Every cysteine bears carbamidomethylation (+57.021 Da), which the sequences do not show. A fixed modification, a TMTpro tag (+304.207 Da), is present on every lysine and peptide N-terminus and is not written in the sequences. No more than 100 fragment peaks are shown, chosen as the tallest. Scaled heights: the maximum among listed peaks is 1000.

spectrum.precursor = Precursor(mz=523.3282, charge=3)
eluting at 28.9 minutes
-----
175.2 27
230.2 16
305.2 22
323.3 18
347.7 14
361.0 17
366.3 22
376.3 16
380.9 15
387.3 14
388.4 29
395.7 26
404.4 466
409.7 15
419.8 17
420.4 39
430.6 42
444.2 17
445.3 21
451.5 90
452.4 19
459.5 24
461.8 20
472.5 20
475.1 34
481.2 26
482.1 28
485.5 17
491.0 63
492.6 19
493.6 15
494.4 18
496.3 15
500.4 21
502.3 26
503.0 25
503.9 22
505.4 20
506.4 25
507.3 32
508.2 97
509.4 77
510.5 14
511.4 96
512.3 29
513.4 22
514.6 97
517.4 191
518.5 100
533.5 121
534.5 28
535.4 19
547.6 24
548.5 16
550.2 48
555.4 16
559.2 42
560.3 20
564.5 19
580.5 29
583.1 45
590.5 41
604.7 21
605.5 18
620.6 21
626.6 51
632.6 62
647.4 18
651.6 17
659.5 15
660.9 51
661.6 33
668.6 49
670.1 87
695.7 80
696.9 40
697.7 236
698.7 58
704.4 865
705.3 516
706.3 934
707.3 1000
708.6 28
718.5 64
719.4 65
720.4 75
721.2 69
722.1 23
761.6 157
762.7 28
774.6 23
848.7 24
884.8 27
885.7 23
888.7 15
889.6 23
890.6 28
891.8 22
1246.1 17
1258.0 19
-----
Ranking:
1. VEVESLKR (60%)
2. VEVESIKR (40%)
These differ only by I and L, which have the same mass.
Neutral mass: 1566.963 Da
Annotation, assuming the first: {"175.2": "y1", "583.1": "y7++", "533.5": "b2", "632.6": "b3", "761.6": "b4", "848.7": "b5", "697.7": "b7++", "590.5": "y2-NH3", "505.4": "a2", "404.4": "b1 or y4++", "517.4": "p-H2O+++", "534.5": "b2 iso1", "762.7": "b4 iso1"}

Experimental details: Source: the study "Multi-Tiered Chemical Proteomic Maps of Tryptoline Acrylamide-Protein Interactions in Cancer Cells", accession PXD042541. The sample originates from Homo sapiens. The study maps protein targets of stereochemically defined, alkyne-tagged tryptoline acrylamide electrophiles (stereoprobes) in human cancer cells. It combines protein-directed and cysteine-directed activity-based protein profiling of compound-treated cells. Each run appears to combine several compound treatments in one multiplexed sample. Recorded for this sample: strain: Ramos; material: cells. Digest: trypsin. The technique used to fragment the peptides was CID. Fragment masses are of low resolution, good to about 0.5 m/z.